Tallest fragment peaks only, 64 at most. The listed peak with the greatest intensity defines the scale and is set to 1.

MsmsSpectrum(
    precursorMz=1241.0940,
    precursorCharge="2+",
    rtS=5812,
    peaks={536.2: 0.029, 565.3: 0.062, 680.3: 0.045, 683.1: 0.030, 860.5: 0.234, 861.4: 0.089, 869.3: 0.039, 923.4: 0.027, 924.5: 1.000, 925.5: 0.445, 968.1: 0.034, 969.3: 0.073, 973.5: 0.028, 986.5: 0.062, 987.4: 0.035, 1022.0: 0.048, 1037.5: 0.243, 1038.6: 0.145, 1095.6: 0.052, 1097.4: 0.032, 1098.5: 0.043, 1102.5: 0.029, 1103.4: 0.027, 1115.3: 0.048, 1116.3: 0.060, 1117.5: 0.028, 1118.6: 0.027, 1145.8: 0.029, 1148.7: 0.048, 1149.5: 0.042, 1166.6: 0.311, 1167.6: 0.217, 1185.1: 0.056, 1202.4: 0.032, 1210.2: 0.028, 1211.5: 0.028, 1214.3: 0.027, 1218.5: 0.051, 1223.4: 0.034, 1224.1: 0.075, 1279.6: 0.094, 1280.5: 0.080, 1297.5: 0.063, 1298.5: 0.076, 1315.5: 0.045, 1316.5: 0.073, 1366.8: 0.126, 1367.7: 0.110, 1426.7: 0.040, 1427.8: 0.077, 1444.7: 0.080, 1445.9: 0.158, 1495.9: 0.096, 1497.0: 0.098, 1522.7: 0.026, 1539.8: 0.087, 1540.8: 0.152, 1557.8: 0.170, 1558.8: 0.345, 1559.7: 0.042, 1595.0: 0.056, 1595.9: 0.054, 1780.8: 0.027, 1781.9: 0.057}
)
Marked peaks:
- 536.2: b(5)-H2O
- 565.3: y(2)
- 680.3: y(3)
- 869.3: b(8)-H2O
- 924.5: y(5)
- 925.5: y(5) iso1
- 986.5: b(9)
- 987.4: b(9) iso1
- 1037.5: y(6)
- 1038.6: y(6) iso1
- 1097.4: b(10)-H2O
- 1115.3: b(10)
- 1148.7: y(7)-H2O
- 1166.6: y(7)
- 1167.6: y(7) iso1
- 1202.4: b(11)
- 1279.6: y(8)
- 1280.5: y(8) iso1
- 1297.5: b(12)-H2O
- 1315.5: b(12)
- 1366.8: y(9)
- 1367.7: y(9) iso1
- 1426.7: b(13)-H2O
- 1444.7: b(13)
- 1495.9: y(10)
- 1497.0: y(10) iso1
- 1539.8: b(14)-H2O
- 1557.8: b(14)
- 1595.0: y(11)
- 1595.9: y(11) iso1
- 1780.8: y(13)
Top candidate: EYFGGFGEVESIELPM[+15.9949]DNK[+304.2071]
Est. probability: 0.98
Chemical formula: C105[13C]7H166N22[15N]2O37S; Theoretical neutral mass: 2480.1742 Da; Source protein: Heterogeneous nuclear ribonucleoprotein D0 (Hnrnpd, Q60668); Protein positions: 200-218; Organism: Mus musculus

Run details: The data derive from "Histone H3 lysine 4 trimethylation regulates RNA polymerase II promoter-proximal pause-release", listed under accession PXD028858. The sample was prepared from Mus musculus. Sample conditions: strain: E14 embryonic stem cells, DPY30-mAID; material: cells; extract: immunoprecipitate; mixed conditions: vehicle (DMSO) 0 h and auxin 8 h; anti-RNA polymerase II and IgG control pull-downs. Enzyme used for proteolysis: trypsin. The instrument in this experiment was Orbitrap Fusion Lumos; ions were fragmented by CID. Fragment m/z values are accurate only to about 0.5.